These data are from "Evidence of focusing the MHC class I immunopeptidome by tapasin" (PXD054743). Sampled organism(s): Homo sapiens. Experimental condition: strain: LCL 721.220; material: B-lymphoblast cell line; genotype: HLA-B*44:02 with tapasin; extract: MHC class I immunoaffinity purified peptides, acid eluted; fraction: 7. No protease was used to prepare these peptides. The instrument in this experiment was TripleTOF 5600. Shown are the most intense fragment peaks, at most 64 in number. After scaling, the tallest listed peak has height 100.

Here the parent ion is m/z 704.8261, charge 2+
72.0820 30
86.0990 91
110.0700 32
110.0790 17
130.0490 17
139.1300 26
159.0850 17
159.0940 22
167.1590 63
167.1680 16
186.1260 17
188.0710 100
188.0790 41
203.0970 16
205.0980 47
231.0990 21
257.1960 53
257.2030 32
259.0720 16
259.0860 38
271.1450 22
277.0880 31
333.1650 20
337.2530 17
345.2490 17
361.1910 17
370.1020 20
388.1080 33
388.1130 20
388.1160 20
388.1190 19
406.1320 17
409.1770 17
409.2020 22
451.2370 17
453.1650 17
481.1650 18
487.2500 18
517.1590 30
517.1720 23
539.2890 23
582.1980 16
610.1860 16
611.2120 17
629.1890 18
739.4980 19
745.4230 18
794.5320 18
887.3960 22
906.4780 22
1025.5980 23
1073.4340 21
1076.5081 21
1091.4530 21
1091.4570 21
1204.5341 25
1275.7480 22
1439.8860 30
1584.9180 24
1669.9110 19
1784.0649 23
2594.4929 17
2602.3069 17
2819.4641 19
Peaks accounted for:
- y1 +W, 205.0980
- y6, 745.4230
- b3 +EEM[+15.9949], 406.1320
- b9, 1091.4570
- b10 +L, 1204.5341
- b3-H2O, 388.1160
- b4-H2O, 517.1590
- b9-H2O, 1073.4340
- a2, 231.0990
- imm(L/I), 86.0990
- imm(W), 159.0940
Best candidate: EEM[+15.9949]EEADKLLW
Confidence in the match: 90%
Modified residues: oxidation on M3 | Precursor error: +10.5 ppm | Explained intensity: 21% | Backbone bonds with an ion: 4 of 10 | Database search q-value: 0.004 | From protein: KICSTOR complex protein ITFG2 (ITFG2, Q969R8) | Position in protein: 289-299 | Order taken from the database: E1-M3, A6-L9